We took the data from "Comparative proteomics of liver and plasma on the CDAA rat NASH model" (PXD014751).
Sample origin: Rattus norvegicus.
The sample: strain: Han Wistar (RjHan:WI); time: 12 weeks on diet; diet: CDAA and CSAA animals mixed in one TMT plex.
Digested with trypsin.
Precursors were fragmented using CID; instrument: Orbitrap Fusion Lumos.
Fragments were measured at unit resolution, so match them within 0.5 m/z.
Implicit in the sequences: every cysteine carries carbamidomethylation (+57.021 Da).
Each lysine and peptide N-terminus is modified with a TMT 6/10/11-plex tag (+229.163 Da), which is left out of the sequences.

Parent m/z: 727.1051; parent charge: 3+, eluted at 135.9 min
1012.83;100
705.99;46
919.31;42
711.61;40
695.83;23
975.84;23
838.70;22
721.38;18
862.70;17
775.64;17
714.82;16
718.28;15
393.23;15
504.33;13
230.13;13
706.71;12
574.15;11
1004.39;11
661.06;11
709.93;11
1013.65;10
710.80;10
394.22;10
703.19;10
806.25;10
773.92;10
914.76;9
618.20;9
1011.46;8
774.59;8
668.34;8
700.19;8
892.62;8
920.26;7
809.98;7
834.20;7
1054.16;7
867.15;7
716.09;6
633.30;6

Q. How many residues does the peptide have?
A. Residues: 14.

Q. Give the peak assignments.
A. {"504.33": "y3 +GAK", "633.30": "y4 +E", "695.83": "y9^2+", "834.20": "y11^2+ +YI", "862.70": "y12^2+ +G", "919.31": "y13^2+ +L", "574.15": "b6^2+", "709.93": "b9^2+ +SGQ", "773.92": "b10^2+ +Q", "838.70": "b11^2+ +E", "867.15": "b12^2+ +G", "721.38": "precursor-H2O^3+"}

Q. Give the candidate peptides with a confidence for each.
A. ILGYIKSGQQEGAK
Conf.: confident
Close rivals: nothing close

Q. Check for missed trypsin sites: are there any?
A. Yes, 1: after K6.